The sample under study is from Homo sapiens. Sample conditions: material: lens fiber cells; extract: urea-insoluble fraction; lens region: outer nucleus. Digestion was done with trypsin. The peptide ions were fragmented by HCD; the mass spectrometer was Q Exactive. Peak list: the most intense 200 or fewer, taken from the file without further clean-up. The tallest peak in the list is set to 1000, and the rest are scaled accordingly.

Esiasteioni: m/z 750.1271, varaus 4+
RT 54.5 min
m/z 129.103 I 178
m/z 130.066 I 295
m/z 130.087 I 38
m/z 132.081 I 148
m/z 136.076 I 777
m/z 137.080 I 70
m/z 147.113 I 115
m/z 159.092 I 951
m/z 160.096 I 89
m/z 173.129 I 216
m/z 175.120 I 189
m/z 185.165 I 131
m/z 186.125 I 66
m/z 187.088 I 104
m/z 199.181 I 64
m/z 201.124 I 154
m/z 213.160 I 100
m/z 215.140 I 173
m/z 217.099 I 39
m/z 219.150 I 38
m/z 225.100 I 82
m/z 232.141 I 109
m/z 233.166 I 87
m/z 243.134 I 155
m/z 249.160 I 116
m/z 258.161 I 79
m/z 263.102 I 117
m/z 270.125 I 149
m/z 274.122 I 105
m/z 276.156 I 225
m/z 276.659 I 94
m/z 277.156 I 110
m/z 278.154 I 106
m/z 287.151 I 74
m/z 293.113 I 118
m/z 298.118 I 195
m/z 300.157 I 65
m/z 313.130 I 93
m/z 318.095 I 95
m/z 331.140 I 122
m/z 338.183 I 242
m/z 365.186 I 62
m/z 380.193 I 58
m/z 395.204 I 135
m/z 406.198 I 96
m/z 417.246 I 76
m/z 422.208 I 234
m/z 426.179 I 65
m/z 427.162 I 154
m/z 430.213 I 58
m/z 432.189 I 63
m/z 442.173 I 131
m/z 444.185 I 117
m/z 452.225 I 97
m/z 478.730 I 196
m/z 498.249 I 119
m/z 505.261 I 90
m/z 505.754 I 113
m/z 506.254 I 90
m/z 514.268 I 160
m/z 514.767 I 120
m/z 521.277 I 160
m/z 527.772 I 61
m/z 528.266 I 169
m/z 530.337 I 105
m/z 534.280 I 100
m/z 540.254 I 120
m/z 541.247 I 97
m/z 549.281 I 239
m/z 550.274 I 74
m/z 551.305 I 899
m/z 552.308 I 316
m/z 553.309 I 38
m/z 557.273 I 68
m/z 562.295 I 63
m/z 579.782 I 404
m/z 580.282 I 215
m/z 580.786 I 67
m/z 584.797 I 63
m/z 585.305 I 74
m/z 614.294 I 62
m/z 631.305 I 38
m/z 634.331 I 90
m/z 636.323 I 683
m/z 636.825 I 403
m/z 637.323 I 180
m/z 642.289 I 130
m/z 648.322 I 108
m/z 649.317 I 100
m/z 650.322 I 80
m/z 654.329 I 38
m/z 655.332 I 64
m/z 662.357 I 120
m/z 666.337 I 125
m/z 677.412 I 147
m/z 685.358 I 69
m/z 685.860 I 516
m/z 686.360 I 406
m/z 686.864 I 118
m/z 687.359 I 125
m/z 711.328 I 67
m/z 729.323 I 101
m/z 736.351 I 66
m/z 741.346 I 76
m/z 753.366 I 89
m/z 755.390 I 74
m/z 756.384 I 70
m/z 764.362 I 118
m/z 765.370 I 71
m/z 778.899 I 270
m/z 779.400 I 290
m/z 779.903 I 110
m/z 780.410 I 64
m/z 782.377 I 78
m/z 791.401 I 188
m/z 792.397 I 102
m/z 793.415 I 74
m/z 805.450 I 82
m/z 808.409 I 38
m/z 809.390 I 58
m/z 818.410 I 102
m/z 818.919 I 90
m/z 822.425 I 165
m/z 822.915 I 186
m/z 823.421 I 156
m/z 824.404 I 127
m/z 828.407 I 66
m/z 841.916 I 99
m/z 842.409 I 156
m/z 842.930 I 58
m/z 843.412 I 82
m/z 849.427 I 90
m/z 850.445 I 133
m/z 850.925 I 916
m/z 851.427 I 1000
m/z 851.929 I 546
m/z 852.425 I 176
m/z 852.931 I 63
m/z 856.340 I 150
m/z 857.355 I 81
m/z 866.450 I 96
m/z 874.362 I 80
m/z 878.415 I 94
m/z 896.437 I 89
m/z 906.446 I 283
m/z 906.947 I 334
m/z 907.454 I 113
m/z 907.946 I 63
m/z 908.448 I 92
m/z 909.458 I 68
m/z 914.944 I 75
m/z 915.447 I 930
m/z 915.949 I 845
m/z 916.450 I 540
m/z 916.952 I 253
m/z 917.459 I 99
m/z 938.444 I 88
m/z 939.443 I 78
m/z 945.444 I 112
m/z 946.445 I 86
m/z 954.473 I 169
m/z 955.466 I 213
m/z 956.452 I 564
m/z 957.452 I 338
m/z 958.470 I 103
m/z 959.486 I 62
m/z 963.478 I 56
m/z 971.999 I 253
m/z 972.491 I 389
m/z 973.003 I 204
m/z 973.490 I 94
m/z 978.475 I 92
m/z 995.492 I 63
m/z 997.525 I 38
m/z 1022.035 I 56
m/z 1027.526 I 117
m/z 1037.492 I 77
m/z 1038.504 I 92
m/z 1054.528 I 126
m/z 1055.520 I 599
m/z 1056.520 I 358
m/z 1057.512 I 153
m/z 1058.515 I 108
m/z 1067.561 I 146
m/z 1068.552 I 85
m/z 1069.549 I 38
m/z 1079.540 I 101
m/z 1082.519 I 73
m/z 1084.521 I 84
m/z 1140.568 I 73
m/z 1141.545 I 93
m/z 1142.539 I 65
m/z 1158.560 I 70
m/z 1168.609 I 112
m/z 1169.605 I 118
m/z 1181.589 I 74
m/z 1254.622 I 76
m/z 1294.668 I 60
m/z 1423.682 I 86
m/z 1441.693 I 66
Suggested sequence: FN(deam)EIHSLNVLEGSWVLYELSN(deam)YRGR
Conf.: 98%
Modifications: deamidation on N2 and deamidation on N21
Calculated monoisotopic mass: 2996.4668 Da
Precursor mass error: +4.2 ppm
Matched intensity: 66%
Bonds covered: 21 of 24
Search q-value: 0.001
Source protein: Gamma-crystallin D (CRYGD, P07320)
Species: Homo sapiens
Neutral mass: 2996.479 Da
Residues whose order the peaks leave open: F1-N2, E3-H5
Labelled peaks:
175.120 → y1
232.141 → y2
130.087 → y3^3+
551.305 → y4
276.156 → y4^2+
666.337 → y5
753.366 → y6
866.450 → y7
995.492 → y8
498.249 → y8^2+
1158.560 → y9
579.782 → y9^2+
636.323 → y10^2+
685.860 → y11^2+
778.899 → y12^2+
822.425 → y13^2+
850.925 → y14^2+
915.447 → y15^2+
971.999 → y16^2+
648.322 → y16^3+
263.102 → b2
642.289 → b5
729.323 → b6
842.409 → b7
956.452 → b8
478.730 → b8^2+
1055.520 → b9
528.266 → b9^2+
1168.609 → b10
584.797 → b10^2+
1441.693 → b13
534.280 → y4-NH3
849.427 → y7-NH3
978.475 → y8-NH3
1141.545 → y9-NH3
1254.622 → y10-NH3
841.916 → y14-H2O^2+
906.446 → y15-H2O^2+
963.478 → y16-NH3^2+
1169.605 → y20-H2O^2+
1294.668 → y22-H2O^2+
313.130 → b5-NH3^2+
824.404 → b7-H2O
938.444 → b8-H2O
1038.504 → b9-NH3
1423.682 → b13-H2O
614.294 → a5
1027.526 → a9
173.129 → int(SL-CO)
185.165 → int(VL-CO)
201.124 → int(SL)
213.160 → int(VL)
215.140 → int(EI-CO)
225.100 → int(HS)
243.134 → int(EI)
249.160 → int(LY-CO)
277.156 → int(LY)
293.113 → int(YE)
300.157 → int(LEG)
331.140 → int(GSW)
338.183 → int(IHS)
380.193 → int(EIH)
406.198 → int(LYE)
430.213 → int(GSWV)
452.225 → int(HSLN)
136.076 → immonium Y
159.092 → immonium W
137.080 → immonium Y isotope
160.096 → immonium W isotope
276.659 → y4^2+ isotope
552.308 → y4 isotope
553.309 → y4 2nd isotope
580.282 → y9^2+ isotope
580.786 → y9^2+ 2nd isotope
636.825 → y10^2+ isotope
637.323 → y10^2+ 2nd isotope
686.360 → y11^2+ isotope
686.864 → y11^2+ 2nd isotope
779.400 → y12^2+ isotope
779.903 → y12^2+ 2nd isotope
780.410 → y12^2+ 3rd isotope
843.412 → b7 isotope
851.427 → y14^2+ isotope
851.929 → y14^2+ 2nd isotope
852.425 → y14^2+ 3rd isotope
906.947 → y15-H2O^2+ isotope
907.454 → y15-H2O^2+ 2nd isotope
915.949 → y15^2+ isotope
916.450 → y15^2+ 2nd isotope
916.952 → y15^2+ 3rd isotope
939.443 → b8-H2O isotope
957.452 → b8 isotope
1056.520 → b9 isotope
1142.539 → y9-NH3 isotope